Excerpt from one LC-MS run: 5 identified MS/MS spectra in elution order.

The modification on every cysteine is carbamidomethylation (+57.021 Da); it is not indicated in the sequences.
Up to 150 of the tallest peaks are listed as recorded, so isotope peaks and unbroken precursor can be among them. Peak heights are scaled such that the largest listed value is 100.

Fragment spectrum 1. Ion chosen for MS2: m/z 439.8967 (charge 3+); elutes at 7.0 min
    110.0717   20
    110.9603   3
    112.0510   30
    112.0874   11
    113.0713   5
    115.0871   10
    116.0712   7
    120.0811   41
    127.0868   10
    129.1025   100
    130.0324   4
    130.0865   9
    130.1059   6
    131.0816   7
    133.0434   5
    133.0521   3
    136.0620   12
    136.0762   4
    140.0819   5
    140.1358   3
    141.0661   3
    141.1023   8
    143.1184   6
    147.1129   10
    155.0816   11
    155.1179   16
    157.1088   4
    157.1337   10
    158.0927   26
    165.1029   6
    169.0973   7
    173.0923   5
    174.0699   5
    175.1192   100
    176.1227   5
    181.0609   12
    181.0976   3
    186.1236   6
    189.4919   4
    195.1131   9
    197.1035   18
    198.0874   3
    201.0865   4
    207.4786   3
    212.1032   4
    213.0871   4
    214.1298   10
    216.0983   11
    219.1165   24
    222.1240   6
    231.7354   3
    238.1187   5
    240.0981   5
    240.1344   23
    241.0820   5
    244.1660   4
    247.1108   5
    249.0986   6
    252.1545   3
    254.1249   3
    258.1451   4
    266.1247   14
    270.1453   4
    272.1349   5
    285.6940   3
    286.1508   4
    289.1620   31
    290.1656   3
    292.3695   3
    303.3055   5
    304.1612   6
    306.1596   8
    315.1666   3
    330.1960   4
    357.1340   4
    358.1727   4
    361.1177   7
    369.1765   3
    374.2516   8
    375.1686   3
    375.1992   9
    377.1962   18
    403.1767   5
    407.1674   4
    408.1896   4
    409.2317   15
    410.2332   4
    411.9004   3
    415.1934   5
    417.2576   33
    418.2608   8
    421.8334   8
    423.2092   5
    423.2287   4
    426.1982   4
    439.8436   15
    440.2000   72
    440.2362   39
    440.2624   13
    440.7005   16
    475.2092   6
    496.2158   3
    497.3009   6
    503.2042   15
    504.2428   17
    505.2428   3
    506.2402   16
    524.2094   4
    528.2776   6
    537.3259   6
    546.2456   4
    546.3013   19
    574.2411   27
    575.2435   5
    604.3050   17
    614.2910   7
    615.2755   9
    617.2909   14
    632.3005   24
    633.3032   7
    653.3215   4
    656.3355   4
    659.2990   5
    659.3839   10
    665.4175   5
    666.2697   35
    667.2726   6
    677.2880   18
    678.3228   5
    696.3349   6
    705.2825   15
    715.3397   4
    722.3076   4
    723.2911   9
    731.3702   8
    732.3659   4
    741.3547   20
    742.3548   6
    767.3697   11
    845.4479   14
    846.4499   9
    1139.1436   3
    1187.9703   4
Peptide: SQEKGELEKGGR (99%)
PTMs: none | Elemental formula: C53H92N18O21 | Theoretical neutral mass: 1316.6684 Da | Error: -0.1 ppm | Cleavages seen: 7 of 11
Marked peaks: imm. R-NH3 = 112.0874; y1-H2O = 157.1088; y1-NH3 = 158.0927; y1 = 175.1192; y1 iso1 = 176.1227; b2-H2O = 198.0874; y2-H2O = 214.1298; b2 = 216.0983; y3-NH3 = 272.1349; y3 = 289.1620; y3 iso1 = 290.1656; int. EKG = 315.1666; y6(2+) = 330.1960; y4 = 417.2576; y4 iso1 = 418.2608; y8(2+) = 423.2287; y5 = 546.3013; b6 = 659.2990; y6 = 659.3839; y8 = 845.4479; y8 iso1 = 846.4499

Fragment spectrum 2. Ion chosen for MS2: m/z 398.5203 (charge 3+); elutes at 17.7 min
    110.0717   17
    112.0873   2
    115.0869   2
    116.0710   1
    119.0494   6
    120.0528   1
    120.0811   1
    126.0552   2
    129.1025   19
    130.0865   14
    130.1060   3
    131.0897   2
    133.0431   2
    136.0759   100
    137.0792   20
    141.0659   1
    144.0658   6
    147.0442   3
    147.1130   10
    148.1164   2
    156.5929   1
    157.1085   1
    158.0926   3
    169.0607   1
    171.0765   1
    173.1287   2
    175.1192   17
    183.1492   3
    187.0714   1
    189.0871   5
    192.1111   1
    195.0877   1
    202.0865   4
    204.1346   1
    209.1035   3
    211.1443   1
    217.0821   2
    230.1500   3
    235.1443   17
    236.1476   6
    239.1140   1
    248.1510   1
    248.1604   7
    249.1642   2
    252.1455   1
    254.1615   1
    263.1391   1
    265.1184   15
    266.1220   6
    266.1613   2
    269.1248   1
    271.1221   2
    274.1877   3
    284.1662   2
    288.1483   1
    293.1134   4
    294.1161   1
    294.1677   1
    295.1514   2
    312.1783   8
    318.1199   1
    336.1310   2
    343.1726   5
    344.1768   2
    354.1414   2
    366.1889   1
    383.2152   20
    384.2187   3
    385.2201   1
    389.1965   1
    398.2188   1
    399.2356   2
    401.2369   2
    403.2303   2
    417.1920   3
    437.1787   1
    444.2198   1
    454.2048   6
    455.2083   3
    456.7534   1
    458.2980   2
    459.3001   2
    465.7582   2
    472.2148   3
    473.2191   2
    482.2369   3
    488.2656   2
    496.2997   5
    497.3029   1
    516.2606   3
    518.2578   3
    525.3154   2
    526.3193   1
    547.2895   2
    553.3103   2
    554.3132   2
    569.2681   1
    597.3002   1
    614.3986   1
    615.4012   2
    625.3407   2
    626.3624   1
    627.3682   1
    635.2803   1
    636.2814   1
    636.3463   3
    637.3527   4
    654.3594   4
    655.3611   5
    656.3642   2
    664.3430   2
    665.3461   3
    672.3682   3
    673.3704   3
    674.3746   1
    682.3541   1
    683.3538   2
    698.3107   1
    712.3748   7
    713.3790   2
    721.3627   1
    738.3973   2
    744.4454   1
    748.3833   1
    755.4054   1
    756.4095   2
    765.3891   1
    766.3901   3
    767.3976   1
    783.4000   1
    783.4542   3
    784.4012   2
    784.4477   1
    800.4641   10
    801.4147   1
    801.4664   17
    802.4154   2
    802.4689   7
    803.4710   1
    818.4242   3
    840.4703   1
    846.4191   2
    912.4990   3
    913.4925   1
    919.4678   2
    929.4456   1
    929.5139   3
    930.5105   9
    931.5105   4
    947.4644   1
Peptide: MREVCDEVR (90%)
PTMs: only the fixed ones | Elemental formula: C46H80N16O17S2 | Theoretical neutral mass: 1192.5329 Da | Error: +5.2 ppm | Cleavages seen: 7 of 8
Marked peaks: imm. R-NH3 = 112.0873; imm. C(cam) = 133.0431; y1-H2O = 157.1085; y1-NH3 = 158.0926; y1 = 175.1192; b2-NH3 = 271.1221; y2 = 274.1877; b2 = 288.1483; y3-H2O = 385.2201; a3 = 389.1965; y3 = 403.2303; b3 = 417.1920; a4 = 488.2656; b4 = 516.2606; y4 = 518.2578
Likely co-fragmented peptide: DTHKSEIAHR (3+), giving b2 = 217.0821; y2 = 312.1783; b3 = 354.1414; y3 = 383.2152; b4 = 482.2369; y4 = 496.2997; b5 = 569.2681; y5 = 625.3407; b6 = 698.3107; y6 = 712.3748; y7 = 840.4703

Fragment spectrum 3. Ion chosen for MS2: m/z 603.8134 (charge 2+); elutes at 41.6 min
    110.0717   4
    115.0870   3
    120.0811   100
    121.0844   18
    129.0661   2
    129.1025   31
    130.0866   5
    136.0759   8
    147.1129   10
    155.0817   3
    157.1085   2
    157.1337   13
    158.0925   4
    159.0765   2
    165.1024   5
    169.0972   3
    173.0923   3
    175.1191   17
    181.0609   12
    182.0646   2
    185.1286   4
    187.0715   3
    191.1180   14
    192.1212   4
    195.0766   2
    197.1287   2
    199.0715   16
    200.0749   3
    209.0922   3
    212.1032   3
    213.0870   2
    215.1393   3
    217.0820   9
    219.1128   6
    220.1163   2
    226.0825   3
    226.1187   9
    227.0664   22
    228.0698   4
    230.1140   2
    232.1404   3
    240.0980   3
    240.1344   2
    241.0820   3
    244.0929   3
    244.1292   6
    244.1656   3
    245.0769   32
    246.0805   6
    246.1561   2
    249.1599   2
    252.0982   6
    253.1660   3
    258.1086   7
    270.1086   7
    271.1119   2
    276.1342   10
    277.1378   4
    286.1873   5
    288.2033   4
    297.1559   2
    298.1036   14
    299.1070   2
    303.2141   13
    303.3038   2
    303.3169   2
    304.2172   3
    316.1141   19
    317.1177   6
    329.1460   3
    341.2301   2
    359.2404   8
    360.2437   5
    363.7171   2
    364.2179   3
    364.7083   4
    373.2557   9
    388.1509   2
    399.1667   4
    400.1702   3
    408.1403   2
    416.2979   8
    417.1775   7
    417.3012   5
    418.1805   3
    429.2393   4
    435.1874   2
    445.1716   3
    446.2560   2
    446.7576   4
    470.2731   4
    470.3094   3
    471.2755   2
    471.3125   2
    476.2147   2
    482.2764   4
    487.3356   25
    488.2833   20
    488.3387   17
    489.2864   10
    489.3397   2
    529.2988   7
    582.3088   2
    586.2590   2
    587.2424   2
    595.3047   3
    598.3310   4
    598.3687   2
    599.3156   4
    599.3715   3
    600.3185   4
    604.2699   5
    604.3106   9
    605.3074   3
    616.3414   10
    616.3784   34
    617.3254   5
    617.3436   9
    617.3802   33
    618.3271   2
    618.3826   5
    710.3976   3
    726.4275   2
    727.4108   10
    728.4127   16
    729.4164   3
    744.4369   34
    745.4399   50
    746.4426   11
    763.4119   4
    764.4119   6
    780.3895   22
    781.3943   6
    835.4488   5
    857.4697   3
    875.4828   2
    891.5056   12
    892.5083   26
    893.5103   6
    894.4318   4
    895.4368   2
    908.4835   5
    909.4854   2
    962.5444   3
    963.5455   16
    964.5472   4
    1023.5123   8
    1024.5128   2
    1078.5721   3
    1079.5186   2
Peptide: EDAFQEAIRK (99%)
PTMs: none | Elemental formula: C52H83N15O18 | Theoretical neutral mass: 1205.6041 Da | Error: +6.8 ppm | Cleavages seen: 8 of 9
Marked peaks: imm. F = 120.0811; imm. F iso1 = 121.0844; y1-H2O = 129.1025; y1-NH3 = 130.0866; y1 = 147.1129; int. AI-CO = 157.1337; int. DA-CO = 159.0765; int. AI = 185.1286; int. DA = 187.0715; int. AF-CO = 191.1180; int. AF-CO iso1 = 192.1212; a2 = 217.0820; int. AF = 219.1128; int. AF iso1 = 220.1163; b2-H2O = 227.0664; b2-H2O iso1 = 228.0698; int. QE-CO = 230.1140; int. QE-H2O = 240.0980; b2 = 245.0769; b2 iso1 = 246.0805; int. QE = 258.1086; int. FQ = 276.1342; int. FQ iso1 = 277.1378; y2-NH3 = 286.1873; b3-H2O = 298.1036; b3-H2O iso1 = 299.1070; y2 = 303.2141; y2 iso1 = 304.2172; b3 = 316.1141; b3 iso1 = 317.1177; int. QEA = 329.1460; int. AIR = 341.2301; y6-H2O(2+) = 363.7171; y3 = 416.2979; b4-H2O = 445.1716; y7(2+) = 446.2560; int. EAIR = 470.2731; y4-NH3 = 470.3094; int. EAIR iso1 = 471.2755; y4-NH3 iso1 = 471.3125; int. AFQE = 476.2147; y4 = 487.3356; y5-H2O = 598.3687; y5 = 616.3784; y6-H2O = 726.4275; y6-NH3 = 727.4108; y6 = 744.4369; y7 = 891.5056; y8 = 962.5444

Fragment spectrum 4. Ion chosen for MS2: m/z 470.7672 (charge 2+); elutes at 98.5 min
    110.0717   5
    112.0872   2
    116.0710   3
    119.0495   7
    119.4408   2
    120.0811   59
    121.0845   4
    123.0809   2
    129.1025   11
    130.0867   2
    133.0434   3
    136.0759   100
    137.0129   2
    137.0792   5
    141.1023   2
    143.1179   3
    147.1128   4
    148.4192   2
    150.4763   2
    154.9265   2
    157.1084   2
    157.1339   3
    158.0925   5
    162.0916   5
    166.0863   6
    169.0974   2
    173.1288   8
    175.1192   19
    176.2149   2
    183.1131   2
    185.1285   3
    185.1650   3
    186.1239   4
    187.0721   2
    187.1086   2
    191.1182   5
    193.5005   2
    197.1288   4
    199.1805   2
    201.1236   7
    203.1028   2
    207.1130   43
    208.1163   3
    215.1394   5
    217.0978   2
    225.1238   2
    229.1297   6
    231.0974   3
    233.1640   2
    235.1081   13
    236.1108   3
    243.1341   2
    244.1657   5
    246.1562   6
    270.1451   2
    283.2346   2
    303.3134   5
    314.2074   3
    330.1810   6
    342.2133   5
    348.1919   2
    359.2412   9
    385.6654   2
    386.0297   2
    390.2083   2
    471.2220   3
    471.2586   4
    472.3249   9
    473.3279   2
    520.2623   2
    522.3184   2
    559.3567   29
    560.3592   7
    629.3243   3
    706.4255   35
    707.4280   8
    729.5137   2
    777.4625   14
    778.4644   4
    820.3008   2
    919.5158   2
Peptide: YAFSLLAR (99%)
PTMs: none | Elemental formula: C45H69N11O11 | Theoretical neutral mass: 939.5178 Da | Error: +2.2 ppm | Cleavages seen: 6 of 7
Marked peaks: imm. R-NH3 = 112.0872; imm. F = 120.0811; imm. F iso1 = 121.0845; imm. Y = 136.0759; imm. Y iso1 = 137.0792; y1-H2O = 157.1084; int. LA-CO = 157.1339; y1-NH3 = 158.0925; int. SL-CO = 173.1288; y1 = 175.1192; int. SL-H2O = 183.1131; int. LA = 185.1285; int. SL = 201.1236; a2 = 207.1130; a2 iso1 = 208.1163; b2-H2O = 217.0978; y2-NH3 = 229.1297; b2 = 235.1081; b2 iso1 = 236.1108; y2 = 246.1562; int. SLL = 314.2074; int. FSL-H2O = 330.1810; y3-NH3 = 342.2133; int. FSL = 348.1919; y3 = 359.2412; y5 = 559.3567; y5 iso1 = 560.3592; y6 = 706.4255; y6 iso1 = 707.4280; y7 = 777.4625; y7 iso1 = 778.4644

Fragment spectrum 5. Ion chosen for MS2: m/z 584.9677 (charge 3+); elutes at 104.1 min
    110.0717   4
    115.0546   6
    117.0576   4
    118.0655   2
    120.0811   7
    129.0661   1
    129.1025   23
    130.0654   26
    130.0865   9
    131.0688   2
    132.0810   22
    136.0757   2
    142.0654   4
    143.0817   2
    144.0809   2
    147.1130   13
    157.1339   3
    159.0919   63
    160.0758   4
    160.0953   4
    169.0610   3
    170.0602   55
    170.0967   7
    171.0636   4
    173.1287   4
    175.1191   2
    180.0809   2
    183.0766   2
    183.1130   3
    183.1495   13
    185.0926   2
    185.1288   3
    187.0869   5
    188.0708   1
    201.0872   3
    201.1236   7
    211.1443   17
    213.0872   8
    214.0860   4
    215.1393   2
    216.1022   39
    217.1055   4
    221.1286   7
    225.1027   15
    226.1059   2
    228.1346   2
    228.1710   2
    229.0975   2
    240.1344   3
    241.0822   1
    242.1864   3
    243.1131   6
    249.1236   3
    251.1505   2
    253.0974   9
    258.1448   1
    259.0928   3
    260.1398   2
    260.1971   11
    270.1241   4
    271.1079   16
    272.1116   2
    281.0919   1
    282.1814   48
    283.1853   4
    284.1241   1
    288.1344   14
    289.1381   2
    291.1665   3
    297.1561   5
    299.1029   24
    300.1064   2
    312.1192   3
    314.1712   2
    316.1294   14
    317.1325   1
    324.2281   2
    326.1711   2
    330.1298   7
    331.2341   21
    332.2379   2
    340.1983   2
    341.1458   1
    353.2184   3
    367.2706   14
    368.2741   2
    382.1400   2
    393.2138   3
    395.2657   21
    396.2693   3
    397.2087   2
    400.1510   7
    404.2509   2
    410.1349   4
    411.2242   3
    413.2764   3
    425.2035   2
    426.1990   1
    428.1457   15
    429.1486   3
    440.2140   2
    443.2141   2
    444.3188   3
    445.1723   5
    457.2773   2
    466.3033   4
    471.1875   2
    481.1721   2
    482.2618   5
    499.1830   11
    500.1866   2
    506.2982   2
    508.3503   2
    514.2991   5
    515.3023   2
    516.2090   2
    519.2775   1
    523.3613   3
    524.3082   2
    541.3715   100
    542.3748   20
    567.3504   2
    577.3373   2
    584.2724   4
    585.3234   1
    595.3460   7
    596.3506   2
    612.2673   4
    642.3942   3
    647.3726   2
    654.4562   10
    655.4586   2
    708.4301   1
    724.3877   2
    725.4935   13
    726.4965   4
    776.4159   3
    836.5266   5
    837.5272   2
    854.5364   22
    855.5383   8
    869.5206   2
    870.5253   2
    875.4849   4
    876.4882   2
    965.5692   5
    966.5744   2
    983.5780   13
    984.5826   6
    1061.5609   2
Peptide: EGGVTFTWVEKDISGK (99%)
PTMs: none | Elemental formula: C79H121N19O26 | Theoretical neutral mass: 1751.8730 Da | Error: +4.7 ppm | Cleavages seen: 8 of 15
Marked peaks: imm. F = 120.0811; y1-H2O = 129.1025; y1-NH3 = 130.0865; y1 = 147.1130; imm. W = 159.0919; imm. W iso1 = 160.0953; b2-H2O = 169.0610; y5(2+) = 260.1398; y3 = 291.1665; y4 = 404.2509; b5-H2O = 426.1990; y5 = 519.2775; y6 = 647.3726; y7 = 776.4159; y8 = 875.4849; y8 iso1 = 876.4882; y9 = 1061.5609

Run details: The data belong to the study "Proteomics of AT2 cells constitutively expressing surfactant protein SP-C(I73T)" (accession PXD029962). The sample was prepared from Mus musculus. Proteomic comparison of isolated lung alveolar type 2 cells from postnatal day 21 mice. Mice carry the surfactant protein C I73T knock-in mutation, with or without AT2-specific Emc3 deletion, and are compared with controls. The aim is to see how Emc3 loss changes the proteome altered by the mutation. The sample: strain: C57BL/6J; material: isolated lung alveolar type 2 cells; genotype: Sftpc I73T knock-in (I73T/CreERT). Protein digestion was performed with trypsin. Fragmentation: HCD; instrument: Q Exactive HF.